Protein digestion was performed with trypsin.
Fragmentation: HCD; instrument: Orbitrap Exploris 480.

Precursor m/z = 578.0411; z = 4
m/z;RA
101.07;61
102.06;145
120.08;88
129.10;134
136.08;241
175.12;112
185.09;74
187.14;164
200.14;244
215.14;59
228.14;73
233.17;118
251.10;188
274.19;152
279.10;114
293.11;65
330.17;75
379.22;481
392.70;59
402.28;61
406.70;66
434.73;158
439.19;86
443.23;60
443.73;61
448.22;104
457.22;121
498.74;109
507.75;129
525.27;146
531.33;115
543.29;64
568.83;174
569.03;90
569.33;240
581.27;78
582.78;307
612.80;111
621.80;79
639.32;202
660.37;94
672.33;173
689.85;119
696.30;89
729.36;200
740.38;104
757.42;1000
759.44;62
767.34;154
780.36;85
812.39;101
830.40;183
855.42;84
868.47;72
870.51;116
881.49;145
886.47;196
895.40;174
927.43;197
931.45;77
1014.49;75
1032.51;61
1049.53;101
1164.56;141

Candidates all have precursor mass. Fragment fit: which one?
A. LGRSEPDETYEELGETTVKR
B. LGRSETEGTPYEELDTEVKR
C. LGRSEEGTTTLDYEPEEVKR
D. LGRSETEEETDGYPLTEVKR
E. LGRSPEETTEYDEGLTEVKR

Option C: LGRSEEGTTTLDYEPEEVKR.

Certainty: 99%
Fragment annotation: 102.06 = immonium E, 136.08 = immonium Y, 175.12 = y1, 187.14 = internal TL-CO, 215.14 = internal TL, 251.10 = internal DY-CO, 279.10 = internal DY, 293.11 = internal YE, 330.17 = internal TLD, 379.22 = y6²⁺, 402.28 = y3, 406.70 = b8-H2O²⁺, 434.73 = y7-H2O²⁺, 443.73 = y7²⁺, 457.22 = b9-H2O²⁺, 507.75 = b10-H2O²⁺, 525.27 = y8²⁺, 531.33 = y4, 543.29 = b5, 582.78 = y9²⁺, 621.80 = b12-H2O²⁺, 639.32 = y10²⁺, 660.37 = y5, 672.33 = b6, 689.85 = y11²⁺, 729.36 = b7, 757.42 = y6, 812.39 = b8-H2O, 830.40 = b8, 886.47 = y7, 931.45 = b9, 1014.49 = b10-H2O, 1032.51 = b10, 1049.53 = y8, 1164.56 = y9
Further peaks fit a co-eluting peptide: FLQADGGYER, 2+, precursor 578.28. Ions: 581.27 = y5, 696.30 = y6, 767.34 = y7, 895.40 = y8